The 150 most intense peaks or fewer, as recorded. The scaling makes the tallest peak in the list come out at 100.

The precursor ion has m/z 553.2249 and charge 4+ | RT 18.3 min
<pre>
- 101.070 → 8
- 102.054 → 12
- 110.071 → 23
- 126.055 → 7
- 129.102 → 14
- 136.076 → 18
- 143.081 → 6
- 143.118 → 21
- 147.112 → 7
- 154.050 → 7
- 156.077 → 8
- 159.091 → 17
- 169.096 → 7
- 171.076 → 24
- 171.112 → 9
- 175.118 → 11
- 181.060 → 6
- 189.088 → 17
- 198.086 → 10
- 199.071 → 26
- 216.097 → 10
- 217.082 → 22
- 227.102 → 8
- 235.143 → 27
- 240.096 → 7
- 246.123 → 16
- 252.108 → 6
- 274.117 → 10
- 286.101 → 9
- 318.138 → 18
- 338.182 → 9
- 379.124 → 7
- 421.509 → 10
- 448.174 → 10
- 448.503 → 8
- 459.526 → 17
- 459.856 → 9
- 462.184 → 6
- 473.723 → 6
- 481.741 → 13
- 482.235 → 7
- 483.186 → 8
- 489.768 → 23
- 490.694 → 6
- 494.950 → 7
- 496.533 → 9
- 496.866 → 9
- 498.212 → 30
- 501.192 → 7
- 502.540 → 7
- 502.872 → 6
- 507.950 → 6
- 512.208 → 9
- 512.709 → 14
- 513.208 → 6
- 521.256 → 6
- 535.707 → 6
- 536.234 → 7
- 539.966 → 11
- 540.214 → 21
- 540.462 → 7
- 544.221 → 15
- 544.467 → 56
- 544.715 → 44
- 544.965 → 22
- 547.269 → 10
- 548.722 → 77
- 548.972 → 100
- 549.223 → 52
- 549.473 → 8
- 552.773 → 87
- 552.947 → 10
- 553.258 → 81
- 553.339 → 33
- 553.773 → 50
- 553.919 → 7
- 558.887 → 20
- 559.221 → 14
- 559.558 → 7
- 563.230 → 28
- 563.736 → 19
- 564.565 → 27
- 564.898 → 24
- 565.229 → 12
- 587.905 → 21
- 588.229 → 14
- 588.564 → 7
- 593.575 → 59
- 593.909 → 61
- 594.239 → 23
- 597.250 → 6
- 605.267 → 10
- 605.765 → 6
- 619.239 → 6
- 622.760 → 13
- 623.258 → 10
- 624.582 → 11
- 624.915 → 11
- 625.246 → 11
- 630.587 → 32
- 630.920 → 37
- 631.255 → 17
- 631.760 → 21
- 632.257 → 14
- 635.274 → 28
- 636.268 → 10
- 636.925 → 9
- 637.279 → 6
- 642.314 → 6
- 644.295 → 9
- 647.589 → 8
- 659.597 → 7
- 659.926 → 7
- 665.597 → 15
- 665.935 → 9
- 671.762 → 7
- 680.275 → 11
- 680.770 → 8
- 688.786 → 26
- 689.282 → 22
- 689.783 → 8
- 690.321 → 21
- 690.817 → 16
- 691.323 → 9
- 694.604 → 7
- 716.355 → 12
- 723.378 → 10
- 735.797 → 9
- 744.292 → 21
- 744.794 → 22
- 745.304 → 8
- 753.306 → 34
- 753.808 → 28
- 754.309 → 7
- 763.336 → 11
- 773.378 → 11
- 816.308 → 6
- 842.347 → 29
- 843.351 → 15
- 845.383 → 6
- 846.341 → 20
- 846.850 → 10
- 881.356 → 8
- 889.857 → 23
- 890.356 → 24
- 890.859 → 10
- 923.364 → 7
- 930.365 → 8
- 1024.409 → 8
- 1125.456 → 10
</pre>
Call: QSSESWENHTTC(cam)QHC(cam)YR [0.99]
Theoretical neutral mass: 2208.8701 Da
Precursor error: +0.2 ppm
Bonds covered: 15 of 16
Precursor neutral mass: 2208.870 Da
Order not shown by the fragments: S3-E4
Ion assignments:
mz,ion
101.070,a_1
102.054,imm. E
110.071,imm. H
136.076,imm. Y
159.091,imm. W
175.118,y_1
189.088,internal SE-CO
198.086,b_2-H2O
199.071,b_2-NH3
216.097,b_2
217.082,internal SE
246.123,internal SW-CO
252.108,internal NH
274.117,internal SW
286.101,b_3-NH3
318.138,y_4++
338.182,y_2
421.509,y_9+++
459.526,y_10+++
459.856,y_10+++ isotope
462.184,y_6++
498.212,y_3
501.192,b_5-H2O
502.540,y_11+++
502.872,y_11+++ isotope
512.709,y_7++
513.208,y_7++ isotope
548.722,prec-H2O++++
548.972,prec-NH3++++
549.223,prec-NH3++++ isotope
549.473,prec-NH3++++ 2nd isotope
563.230,y_8++
563.736,y_8++ isotope
564.565,y_12+++
564.898,y_12+++ isotope
565.229,y_12+++ 2nd isotope
593.575,y_13+++
593.909,y_13+++ isotope
594.239,y_13+++ 2nd isotope
622.760,y_9-H2O++
623.258,y_9-H2O++ isotope
631.760,y_9++
632.257,y_9++ isotope
635.274,y_4
665.597,y_15+++
665.935,y_15+++ isotope
680.275,y_10-NH3++
688.786,y_10++
689.282,y_10++ isotope
689.783,y_10++ 2nd isotope
694.604,y_16+++
744.292,y_11-H2O++
744.794,y_11-NH3++
753.306,y_11++
753.808,y_11++ isotope
754.309,y_11++ 2nd isotope
763.336,y_5
816.308,b_7-H2O
846.341,y_12++
846.850,y_12++ isotope
881.356,y_13-NH3++
889.857,y_13++
890.356,y_13++ isotope
890.859,y_13++ 2nd isotope
923.364,y_6
930.365,b_8-H2O
1024.409,y_7
1125.456,y_8

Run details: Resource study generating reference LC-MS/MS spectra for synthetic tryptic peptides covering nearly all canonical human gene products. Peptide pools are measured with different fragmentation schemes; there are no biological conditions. The sample: run type: standard. The fragmentation method was HCD. Origin: chemical peptide synthesis.